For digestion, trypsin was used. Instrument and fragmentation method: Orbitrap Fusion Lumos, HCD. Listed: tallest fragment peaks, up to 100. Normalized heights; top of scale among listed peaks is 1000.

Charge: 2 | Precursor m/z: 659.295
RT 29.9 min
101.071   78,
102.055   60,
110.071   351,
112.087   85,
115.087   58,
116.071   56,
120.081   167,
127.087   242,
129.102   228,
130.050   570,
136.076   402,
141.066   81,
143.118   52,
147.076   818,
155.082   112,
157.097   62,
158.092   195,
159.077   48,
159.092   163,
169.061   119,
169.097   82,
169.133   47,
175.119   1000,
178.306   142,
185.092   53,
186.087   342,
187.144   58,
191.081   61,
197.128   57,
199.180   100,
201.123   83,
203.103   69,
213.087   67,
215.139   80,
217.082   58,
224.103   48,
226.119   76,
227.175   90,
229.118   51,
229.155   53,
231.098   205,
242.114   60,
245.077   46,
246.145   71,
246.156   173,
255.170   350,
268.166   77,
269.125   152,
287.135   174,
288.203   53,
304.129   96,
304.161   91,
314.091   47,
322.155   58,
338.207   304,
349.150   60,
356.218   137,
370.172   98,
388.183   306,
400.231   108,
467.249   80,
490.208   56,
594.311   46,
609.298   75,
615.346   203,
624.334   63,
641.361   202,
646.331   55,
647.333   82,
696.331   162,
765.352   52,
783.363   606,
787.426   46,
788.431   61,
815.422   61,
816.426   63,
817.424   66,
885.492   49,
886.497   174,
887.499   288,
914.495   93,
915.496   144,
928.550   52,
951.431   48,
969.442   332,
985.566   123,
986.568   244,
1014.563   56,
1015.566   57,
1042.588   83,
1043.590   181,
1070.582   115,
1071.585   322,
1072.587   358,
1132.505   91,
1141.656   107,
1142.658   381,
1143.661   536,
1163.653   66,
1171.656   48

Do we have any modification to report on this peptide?
No modifications to list.

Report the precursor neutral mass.
Neutral mass: 1316.575 Da; formula: (m/z − 1.00728) × 2.

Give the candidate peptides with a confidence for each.
ANYWSSSFEAR, 99%

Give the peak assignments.
102.055 is imm(E) | 112.087 is imm(R-17) | 120.081 is imm(F) | 136.076 is imm(Y) | 158.092 is a2 | 159.092 is imm(W) | 169.061 is b2-17 | 175.119 is y1 | 186.087 is b2 | 246.156 is y2 | 349.150 is b3 | 609.298 is y5 | 696.331 is y6 | 765.352 is y7-18 | 783.363 is y7 | 951.431 is y8-18 | 969.442 is y8 | 1132.505 is y9

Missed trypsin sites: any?
No.

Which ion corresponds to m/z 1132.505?
The peak at m/z 1132.505 is assigned to y9, which represents the last 9 residues (YWSSSFEAR), charge 1+.